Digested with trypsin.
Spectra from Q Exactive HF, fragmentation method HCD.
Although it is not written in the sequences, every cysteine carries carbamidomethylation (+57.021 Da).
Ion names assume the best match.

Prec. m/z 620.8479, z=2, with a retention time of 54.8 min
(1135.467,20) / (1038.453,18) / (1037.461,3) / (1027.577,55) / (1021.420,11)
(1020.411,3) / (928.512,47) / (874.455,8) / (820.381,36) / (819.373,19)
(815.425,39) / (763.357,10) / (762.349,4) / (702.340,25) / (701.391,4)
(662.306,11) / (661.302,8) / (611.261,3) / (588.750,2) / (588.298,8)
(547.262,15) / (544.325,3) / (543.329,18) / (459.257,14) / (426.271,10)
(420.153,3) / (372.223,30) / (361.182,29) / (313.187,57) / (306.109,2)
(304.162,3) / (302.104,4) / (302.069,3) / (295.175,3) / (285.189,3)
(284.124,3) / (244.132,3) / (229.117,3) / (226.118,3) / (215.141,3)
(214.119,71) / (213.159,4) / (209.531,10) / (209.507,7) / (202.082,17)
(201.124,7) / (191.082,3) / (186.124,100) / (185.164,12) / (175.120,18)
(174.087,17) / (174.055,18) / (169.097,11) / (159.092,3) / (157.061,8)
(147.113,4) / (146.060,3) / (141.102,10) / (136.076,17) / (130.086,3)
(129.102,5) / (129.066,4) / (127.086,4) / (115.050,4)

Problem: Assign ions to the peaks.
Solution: y1 +K (147.113), y3 +PQ (372.223), y4 +S (459.257), y5 +E (588.298), y6 +N (702.340), y7 +L (815.425), y8 +I (928.512), y9 +V (1027.577), b2 +NV (214.119), b3 +V (313.187), b4 +I (426.271), y1-H2O (129.102), y1-NH3 (130.086), b3-H2O (295.175), a2 (186.124), a3 (285.189), internal VI-CO (185.164), internal VI (213.159), internal PQ (226.118)

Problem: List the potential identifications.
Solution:
1. NVVILNESPQK - 99%

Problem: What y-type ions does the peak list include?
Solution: y1, y3, y4, y5, y6, y7, y8 and y9.